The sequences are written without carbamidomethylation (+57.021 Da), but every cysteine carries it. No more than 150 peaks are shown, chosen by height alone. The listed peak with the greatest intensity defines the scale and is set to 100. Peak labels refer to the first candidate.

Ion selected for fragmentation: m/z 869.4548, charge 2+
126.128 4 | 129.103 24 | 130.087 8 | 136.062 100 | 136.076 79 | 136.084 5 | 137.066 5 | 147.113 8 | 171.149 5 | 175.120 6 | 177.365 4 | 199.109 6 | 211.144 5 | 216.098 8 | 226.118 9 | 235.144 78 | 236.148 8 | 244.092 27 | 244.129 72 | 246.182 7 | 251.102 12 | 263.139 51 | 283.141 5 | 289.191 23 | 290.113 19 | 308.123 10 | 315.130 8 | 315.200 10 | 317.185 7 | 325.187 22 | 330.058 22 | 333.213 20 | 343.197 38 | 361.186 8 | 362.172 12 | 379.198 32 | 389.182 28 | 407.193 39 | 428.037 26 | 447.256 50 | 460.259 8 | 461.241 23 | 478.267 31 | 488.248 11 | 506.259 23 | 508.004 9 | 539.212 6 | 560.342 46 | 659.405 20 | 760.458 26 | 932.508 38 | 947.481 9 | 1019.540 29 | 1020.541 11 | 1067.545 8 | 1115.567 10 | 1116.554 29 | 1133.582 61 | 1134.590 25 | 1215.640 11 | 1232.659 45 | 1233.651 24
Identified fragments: y1 147.113, y2 246.182, y3 333.213, y4 447.256, y5 560.342, y6 659.405, y7 760.458, y9 932.508, y10 1019.540, y11 1133.582, y12 1232.659, b2 263.139, b4 407.193, b5 506.259, y1-H2O 129.103, y1-NH3 130.087, y3-H2O 315.200, y11-H2O 1115.567, y11-NH3 1116.554, b4-H2O 389.182, b5-H2O 488.248, a2 235.144, a4 379.198, a5 478.267, internal-SGV-H2O 226.118, internal-SGV 244.129, internal-YS 251.102, internal-YSG-H2O 290.113, internal-YSG 308.123, internal-SGVV 343.197, immonium Y 136.076, a2 isotope 236.148, y10 isotope 1020.541, y11 isotope 1134.590
Peptide: VYSGVVNSGDTVLNSVK - 99%
PTMs: none
Calculated monoisotopic mass: 1736.8945 Da
Mass error: +0.3 ppm
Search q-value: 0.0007
Precursor neutral mass: 1736.895 Da

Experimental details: The biological material was derived from Klebsiella pneumoniae. Experimental condition: extract: phosphopeptide enrichment. Digestion: trypsin. Spectra from TripleTOF 5600.